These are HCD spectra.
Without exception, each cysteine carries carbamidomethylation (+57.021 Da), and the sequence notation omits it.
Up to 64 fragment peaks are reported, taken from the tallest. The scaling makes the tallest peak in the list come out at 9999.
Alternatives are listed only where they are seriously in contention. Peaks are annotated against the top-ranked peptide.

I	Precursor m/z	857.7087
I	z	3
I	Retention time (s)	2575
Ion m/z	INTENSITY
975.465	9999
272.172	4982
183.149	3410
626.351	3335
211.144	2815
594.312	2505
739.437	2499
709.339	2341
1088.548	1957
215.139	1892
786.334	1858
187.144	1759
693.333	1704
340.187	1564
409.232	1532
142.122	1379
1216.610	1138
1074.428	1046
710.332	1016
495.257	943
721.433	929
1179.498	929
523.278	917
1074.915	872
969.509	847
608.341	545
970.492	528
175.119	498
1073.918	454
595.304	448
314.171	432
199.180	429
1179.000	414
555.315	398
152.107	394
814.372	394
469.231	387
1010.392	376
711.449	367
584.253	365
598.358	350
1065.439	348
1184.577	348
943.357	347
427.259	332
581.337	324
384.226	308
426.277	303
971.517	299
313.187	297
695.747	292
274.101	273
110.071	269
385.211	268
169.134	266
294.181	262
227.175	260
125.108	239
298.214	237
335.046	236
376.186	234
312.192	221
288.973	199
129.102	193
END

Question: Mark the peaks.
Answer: 175.119 (y(1)), 272.172 (y(2)), 409.232 (y(3)), 523.278 (y(4)), 594.312 (y(5)), 709.339 (y(6)), 1184.577 (y(10)), 1073.918 (y(18) 2+), 1179.000 (y(20) 2+), 786.334 (y(20) 3+), 215.139 (b(2)), 312.192 (b(3)), 294.181 (b(3)-H2O), 187.144 (a(2)), 340.187 (internal-PLE), 376.186 (internal-LFD), 469.231 (internal-PLEQ[+0.9840]), 584.253 (internal-PLEQ[+0.9840]D), 110.071 (imm(H)), 1074.428 (y(18) 2+ iso1), 1179.498 (y(20) 2+ iso1)

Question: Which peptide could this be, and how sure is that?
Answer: LTPLEQ[+0.9840]DDEDDDNTLFDANHPR (90%); LTPLEQDDEDDDN[+0.9840]TLFDANHPR (10%)
Localization is not certain.